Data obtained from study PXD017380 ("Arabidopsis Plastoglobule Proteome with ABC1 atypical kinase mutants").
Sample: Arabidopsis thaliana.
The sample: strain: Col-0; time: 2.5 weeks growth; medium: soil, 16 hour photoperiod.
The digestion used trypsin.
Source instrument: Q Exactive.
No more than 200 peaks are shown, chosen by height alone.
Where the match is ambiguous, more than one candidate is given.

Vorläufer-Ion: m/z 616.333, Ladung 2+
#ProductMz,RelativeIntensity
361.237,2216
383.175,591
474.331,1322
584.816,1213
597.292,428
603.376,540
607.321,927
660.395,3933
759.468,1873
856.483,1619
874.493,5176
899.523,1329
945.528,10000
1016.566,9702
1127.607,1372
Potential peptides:
1. NTAAS[Formyl]VGEITLK, 90%
Modifications: formylation on S5
Molecular formula: C52H90N14O20
Theoretical neutral mass: 1230.6456 Da
Share of listed intensity explained: 83%
Bond coverage: 7 of 11
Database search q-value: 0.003
Assigned peaks: 474.33 = y4, 603.38 = y5, 607.32 = prec-H2O^2+, 660.40 = y6, 759.47 = y7, 856.48 = y8-H2O, 874.49 = y8, 945.53 = y9, 1016.57 = y10